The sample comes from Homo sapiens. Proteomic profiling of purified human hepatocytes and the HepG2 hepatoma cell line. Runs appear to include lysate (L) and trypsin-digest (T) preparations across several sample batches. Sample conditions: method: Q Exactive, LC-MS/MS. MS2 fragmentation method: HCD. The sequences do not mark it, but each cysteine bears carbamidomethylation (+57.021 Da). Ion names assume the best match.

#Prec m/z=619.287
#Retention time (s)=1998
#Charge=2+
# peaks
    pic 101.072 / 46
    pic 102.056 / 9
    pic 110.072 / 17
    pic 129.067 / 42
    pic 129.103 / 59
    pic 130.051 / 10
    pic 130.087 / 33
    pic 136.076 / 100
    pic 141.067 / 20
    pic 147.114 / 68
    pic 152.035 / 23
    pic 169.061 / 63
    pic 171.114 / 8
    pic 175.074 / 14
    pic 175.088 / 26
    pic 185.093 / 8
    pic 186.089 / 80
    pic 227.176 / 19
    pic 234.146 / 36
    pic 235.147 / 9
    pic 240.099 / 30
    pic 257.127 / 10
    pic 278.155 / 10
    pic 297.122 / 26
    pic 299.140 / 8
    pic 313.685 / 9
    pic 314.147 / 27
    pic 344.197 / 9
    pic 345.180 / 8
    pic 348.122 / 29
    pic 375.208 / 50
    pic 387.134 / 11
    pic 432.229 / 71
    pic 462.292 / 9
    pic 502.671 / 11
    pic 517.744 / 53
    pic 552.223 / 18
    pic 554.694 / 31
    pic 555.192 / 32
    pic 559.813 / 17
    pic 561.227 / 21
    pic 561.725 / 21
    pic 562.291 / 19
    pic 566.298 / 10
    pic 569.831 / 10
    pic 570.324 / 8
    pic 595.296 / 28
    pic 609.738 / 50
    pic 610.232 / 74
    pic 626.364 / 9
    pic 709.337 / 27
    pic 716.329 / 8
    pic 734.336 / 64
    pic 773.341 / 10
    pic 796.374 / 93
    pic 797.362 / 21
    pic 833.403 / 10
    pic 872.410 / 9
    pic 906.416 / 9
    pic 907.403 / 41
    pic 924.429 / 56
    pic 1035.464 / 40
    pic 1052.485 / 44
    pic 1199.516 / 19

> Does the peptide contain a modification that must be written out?
None to report.

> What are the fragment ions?
147.114 y1 +K | 278.155 y2 +M | 375.208 y3 +P | 432.229 y4 +G | 595.296 y5 +Y | 709.337 y6 +N | 796.374 y7 +S | 924.429 y8 +Q | 1052.485 y9 +Q | 186.089 b2 +GQ | 314.147 b3 +Q | 129.103 y1-18 | 130.087 y1-17 | 906.416 y8-18 | 907.403 y8-17 | 1035.464 y9-17 | 517.744 y9-18(2+) | 169.061 b2-17 | 297.122 b3-17 | 257.127 int. QQ | 101.072 imm. Q | 136.076 imm. Y

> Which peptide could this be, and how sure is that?
GQQQSNYGPMK (confident)

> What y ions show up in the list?
y1, y2, y3, y4, y5, y6, y7, y8 and y9.

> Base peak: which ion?
The peak at m/z 136.076 belongs to imm. Y, i.e. the immonium ion of tyrosine.

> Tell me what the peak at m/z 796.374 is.
m/z 796.374 corresponds to y7, i.e. the last 7 residues (SNYGPMK), charge 1+.

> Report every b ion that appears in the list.
b2 and b3.